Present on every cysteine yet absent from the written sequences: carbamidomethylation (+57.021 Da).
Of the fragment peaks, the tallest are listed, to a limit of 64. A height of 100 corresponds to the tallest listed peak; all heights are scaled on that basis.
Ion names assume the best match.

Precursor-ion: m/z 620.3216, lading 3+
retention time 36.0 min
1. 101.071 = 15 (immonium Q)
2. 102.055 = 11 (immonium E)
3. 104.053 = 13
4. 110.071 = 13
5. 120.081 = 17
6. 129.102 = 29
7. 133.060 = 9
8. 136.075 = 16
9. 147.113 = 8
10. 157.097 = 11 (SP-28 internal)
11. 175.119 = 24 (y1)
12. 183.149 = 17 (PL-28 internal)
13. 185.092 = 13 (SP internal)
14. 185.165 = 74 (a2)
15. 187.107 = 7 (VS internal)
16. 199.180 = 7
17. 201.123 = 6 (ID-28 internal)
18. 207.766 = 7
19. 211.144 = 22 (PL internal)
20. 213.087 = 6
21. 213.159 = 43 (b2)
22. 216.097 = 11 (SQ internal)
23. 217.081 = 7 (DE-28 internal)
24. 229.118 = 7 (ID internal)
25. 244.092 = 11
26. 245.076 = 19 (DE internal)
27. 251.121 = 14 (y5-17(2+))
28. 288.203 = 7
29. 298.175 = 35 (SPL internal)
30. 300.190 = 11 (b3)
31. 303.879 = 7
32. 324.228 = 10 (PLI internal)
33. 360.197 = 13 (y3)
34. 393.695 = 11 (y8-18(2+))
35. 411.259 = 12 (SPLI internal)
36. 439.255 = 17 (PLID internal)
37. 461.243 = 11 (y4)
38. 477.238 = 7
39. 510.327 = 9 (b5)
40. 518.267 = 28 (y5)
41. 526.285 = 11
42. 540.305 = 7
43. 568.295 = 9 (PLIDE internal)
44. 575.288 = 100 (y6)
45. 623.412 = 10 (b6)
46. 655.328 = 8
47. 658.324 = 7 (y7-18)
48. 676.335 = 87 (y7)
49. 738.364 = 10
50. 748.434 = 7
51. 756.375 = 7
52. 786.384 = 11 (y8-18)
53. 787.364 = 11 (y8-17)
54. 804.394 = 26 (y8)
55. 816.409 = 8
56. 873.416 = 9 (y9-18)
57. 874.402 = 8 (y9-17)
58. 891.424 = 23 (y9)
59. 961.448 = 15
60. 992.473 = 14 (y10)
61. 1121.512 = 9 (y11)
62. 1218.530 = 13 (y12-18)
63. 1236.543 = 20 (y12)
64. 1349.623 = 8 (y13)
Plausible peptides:
1. IVSPLIDETSQTGGTGQR	99%
Modified residues: none | Chemical formula: C77H131N23O30 | Precursor mass error: -0.1 ppm | Cleavages seen: 14 of 17 | Organism: Homo sapiens | Precursor neutral mass: 1857.943 Da

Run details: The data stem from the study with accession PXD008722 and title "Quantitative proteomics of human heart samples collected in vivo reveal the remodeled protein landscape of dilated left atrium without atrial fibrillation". The sample material stems from Homo sapiens. Recorded for this sample: material: right atrium biopsy; clinical group: mitral valve regurgitation; fraction: 12. The sample was digested using trypsin. Mass spectrometer: Q Exactive. Fragmentation method: HCD.